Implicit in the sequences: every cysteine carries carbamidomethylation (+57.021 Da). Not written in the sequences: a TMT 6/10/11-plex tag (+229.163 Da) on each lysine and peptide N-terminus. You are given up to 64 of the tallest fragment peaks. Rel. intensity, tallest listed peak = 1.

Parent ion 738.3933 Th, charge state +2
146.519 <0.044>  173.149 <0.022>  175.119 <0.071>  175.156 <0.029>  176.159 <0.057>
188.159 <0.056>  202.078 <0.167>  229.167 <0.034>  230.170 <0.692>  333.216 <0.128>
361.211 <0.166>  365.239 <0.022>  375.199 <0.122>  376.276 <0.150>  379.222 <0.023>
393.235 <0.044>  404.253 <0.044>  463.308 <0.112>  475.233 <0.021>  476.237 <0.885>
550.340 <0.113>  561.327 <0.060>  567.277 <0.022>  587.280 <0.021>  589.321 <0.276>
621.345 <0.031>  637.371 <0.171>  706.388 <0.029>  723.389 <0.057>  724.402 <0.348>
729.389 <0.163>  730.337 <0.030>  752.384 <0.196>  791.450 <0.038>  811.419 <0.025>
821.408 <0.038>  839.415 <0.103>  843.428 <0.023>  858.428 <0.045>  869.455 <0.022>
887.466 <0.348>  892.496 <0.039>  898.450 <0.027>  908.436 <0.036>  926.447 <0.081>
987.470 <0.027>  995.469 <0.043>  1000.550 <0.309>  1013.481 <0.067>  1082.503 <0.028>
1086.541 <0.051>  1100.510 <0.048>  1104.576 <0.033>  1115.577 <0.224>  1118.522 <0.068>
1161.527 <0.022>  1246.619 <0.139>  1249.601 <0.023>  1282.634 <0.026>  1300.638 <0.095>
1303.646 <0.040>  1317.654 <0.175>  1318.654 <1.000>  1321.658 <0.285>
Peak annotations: y1 at 376.28; y2 at 463.31; y3 at 550.34; y4 at 637.37; y5 at 724.40; y6 at 887.47; y7 at 1000.55; y8 at 1115.58; b1 at 361.21; b2 at 476.24; b3 at 589.32; b4 at 752.38; b5 at 839.42; b6 at 926.45; b7 at 1013.48; b8 at 1100.51; y5-H2O at 706.39; y6-H2O at 869.46; b5-H2O at 821.41; b6-H2O at 908.44; b7-H2O at 995.47; b8-H2O at 1082.50; a1 at 333.22; a3 at 561.33; a5 at 811.42; a6 at 898.45; precursor-H2O^2 at 729.39; cleaved tag at 230.17
Top hit: MDIYSSSSK [firm, 99%]
PTMs: only the fixed ones
Elemental formula: C58[13C]8H108N12[15N]2O21S
Theoretical neutral mass: 1474.7743 Da
Precursor mass error: -1.5 ppm
Share of listed intensity explained: 62%
Cleavages seen: 8 of 8
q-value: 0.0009
Protein: Small ribosomal subunit protein uS10 (rpsJ, A0A0N0ZUR8)
Measured neutral mass: 1474.772 Da
Order taken from the database: none

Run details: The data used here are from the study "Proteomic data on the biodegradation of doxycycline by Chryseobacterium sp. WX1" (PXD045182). The origin of the sample is Chryseobacterium sp. P567. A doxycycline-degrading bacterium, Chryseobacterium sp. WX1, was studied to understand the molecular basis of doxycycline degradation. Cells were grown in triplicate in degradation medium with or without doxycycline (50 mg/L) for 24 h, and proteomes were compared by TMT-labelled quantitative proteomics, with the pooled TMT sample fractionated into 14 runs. Recorded for this sample: strain: WX1; material: cells; time: 24 h; medium: doxycycline degradation medium. The peptides result from digestion with trypsin. Mass spectrometer: Orbitrap Exploris 480. Fragmentation method: HCD.